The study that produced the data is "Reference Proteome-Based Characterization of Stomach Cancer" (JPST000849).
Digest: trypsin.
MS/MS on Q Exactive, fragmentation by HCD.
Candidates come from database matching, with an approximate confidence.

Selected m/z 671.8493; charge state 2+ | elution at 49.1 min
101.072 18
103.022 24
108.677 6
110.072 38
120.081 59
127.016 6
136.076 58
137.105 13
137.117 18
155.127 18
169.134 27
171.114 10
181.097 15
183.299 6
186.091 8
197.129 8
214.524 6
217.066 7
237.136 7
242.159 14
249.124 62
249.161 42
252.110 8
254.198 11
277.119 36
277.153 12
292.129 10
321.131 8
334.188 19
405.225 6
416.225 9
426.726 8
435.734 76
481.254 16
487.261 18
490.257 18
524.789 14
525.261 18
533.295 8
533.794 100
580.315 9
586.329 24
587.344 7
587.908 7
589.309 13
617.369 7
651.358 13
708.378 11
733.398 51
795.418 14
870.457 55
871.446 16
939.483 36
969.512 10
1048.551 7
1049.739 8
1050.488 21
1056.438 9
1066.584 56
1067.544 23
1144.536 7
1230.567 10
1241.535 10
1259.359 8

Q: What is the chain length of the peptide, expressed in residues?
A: Residues: 12.

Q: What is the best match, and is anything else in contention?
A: FEPVHFVASSSK[Label:13C(6)15N(2)]
P(correct): 0.99
Alternatives: none

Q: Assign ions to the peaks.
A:
533.794	y10++
435.734	y8++
249.124	a2
120.081	immonium F
1066.584	y10
870.457	y8
733.398	y7
110.072	immonium H
277.119	b2
169.134	internal PV-CO
586.329	y6
334.188	internal PVH
155.127	y1
487.261	y5
137.117	y1-H2O
481.254	internal PVHF
524.789	y10-H2O++
242.159	y2
589.309	y11-H2O++
171.114	internal VA
416.225	y4
197.129	internal PV
426.726	y8-H2O++
237.136	internal VH

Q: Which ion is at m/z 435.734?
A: The m/z 435.734 peak is y8++, meaning the last 8 residues (HFVASSSK), charge 2+.